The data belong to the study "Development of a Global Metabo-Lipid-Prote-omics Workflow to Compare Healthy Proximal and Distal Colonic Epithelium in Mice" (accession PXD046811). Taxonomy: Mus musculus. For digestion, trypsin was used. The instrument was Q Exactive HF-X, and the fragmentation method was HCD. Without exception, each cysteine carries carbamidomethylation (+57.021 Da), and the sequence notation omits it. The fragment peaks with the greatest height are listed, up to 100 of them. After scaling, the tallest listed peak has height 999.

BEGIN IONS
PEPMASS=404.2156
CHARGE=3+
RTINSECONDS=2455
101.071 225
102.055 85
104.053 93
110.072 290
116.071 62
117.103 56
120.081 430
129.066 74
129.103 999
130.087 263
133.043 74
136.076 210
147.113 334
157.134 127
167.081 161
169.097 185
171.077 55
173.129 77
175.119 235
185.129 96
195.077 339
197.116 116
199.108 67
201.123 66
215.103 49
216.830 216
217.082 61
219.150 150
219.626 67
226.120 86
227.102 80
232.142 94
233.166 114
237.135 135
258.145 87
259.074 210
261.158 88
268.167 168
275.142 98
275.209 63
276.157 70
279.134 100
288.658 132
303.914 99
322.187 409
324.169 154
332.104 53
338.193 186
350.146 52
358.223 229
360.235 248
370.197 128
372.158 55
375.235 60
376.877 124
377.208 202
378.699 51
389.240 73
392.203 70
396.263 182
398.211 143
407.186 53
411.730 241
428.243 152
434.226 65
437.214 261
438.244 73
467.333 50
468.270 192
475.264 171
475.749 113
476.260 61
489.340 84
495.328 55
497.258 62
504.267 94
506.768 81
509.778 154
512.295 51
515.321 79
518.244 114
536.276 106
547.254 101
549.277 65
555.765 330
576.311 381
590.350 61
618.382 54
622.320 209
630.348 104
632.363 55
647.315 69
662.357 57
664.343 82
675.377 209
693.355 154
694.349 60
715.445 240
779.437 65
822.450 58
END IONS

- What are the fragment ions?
  175.119: y1; 232.142: y2; 360.235: y3; 475.264: y4; 576.311: y5; 288.658: y5²⁺; 675.377: y6; 338.193: y6²⁺; 822.450: y7; 411.730: y7²⁺; 468.270: y8²⁺; 259.074: b2-NH3; 372.158: b3-NH3; 518.244: b4-H2O; 101.071: a1; 398.211: prec-H2O³⁺; 104.053: immonium M; 120.081: immonium F

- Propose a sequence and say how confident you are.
  QM(ox)IFVTDKGR
Estimated probability: 0.99
Looks chimeric with: VHSPQQVDFR (3+), giving 237.135: b2; 322.187: y2; 324.169: b3; 437.214: y3; 549.277: b5; 664.343: y5